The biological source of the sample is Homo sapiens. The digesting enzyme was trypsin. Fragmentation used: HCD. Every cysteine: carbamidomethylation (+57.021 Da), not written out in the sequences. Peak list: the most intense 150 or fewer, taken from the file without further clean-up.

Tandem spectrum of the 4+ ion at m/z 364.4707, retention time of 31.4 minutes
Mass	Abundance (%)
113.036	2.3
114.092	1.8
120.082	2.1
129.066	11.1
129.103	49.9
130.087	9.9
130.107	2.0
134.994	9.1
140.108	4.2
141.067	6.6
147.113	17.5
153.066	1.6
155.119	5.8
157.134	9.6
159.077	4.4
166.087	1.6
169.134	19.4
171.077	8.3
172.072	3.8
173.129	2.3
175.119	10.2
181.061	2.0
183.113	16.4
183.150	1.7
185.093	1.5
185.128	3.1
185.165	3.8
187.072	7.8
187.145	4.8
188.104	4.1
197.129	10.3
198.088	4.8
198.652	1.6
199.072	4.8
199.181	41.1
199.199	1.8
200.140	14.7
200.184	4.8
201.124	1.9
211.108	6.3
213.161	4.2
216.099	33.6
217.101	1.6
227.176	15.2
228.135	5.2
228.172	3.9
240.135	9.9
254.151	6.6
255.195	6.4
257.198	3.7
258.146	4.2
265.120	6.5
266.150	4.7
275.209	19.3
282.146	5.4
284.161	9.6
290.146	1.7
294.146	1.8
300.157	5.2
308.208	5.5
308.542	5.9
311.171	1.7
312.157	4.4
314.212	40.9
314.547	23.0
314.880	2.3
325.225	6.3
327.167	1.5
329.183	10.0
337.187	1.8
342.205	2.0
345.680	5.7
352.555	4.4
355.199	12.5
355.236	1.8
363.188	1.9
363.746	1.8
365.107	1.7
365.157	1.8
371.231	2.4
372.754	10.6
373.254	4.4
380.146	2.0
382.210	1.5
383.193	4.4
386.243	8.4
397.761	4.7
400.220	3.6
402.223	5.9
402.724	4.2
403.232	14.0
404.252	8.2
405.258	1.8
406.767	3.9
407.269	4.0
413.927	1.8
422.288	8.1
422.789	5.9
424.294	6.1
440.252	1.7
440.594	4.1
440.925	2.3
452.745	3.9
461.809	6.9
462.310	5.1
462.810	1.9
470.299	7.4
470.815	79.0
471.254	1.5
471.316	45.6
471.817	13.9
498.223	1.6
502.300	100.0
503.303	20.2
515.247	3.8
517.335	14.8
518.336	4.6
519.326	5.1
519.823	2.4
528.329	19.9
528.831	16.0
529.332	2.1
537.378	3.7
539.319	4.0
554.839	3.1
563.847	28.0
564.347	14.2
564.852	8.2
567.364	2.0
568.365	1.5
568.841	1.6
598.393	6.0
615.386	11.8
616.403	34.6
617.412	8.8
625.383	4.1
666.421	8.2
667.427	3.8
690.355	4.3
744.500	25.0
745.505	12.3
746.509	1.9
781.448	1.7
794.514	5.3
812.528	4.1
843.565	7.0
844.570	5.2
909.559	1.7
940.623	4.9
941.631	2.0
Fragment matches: 147.113: y1; 275.209: y2; 404.252: y3; 517.335: y4; 616.403: y5; 744.500: y6; 372.754: y6^2; 843.565: y7; 422.288: y7^2; 940.623: y8; 470.815: y8^2; 314.212: y8^3; 528.329: y9^2; 352.555: y9^3; 563.847: y10^2; 413.927: y11^3; 216.099: b2; 329.183: b3; 400.220: b4; 515.247: b5; 129.103: y1-18; 130.087: y1-17; 257.198: y2-18; 386.243: y3-18; 598.393: y5-18; 461.809: y8-18^2; 519.326: y9-18^2; 554.839: y10-18^2; 198.088: b2-18; 199.072: b2-17; 311.171: b3-18; 312.157: b3-17; 382.210: b4-18; 383.193: b4-17; 498.223: b5-17; 188.104: a2; 157.134: internal-LA-28; 159.077: internal-AD-28; 169.134: internal-PV-28; 185.128: internal-LA; 185.165: internal-VI-28; 187.072: internal-AD; 197.129: internal-PV; 200.140: internal-NL-28; 213.161: internal-VI; 228.135: internal-NL; 228.172: internal-VK; 240.135: internal-EK-18; 258.146: internal-EK; 300.157: internal-LAD; 325.225: internal-PVK; 342.205: internal-VIE; 371.231: internal-IEK; 424.294: internal-PVKV; 440.252: internal-DPVK; 470.299: internal-KVIE; 537.378: internal-PVKVI; 666.421: internal-PVKVIE; 130.107: y1-18 M+1; 217.101: b2 M+1; 314.547: y8^3 M+1; 314.880: y8^3 M+2; 373.254: y6^2 M+1; 405.258: y3 M+1; 422.789: y7^2 M+1; 462.310: y8-18^2 M+1; 462.810: y8-18^2 M+2; 471.316: y8^2 M+1; 471.817: y8^2 M+2; 518.336: y4 M+1; 528.831: y9^2 M+1; 529.332: y9^2 M+2; 564.347: y10^2 M+1; 564.852: y10^2 M+2; 617.412: y5 M+1; 667.427: internal-PVKVIE M+1; 745.505: y6 M+1; 746.509: y6 M+2; 844.570: y7 M+1; 941.631: y8 M+1
Hits:
1. TNLADPVKVIEKK (0.99)
Modified residues: none
Molecular formula: C65H115N17O20
Protein: Dehydrogenase/reductase SDR family member 9 (DHRS9, Q9BPW9)
Position in protein: 211-223
Species: Homo sapiens
Observed mass: 1453.854 Da
Residues the ladder does not order: T1-N2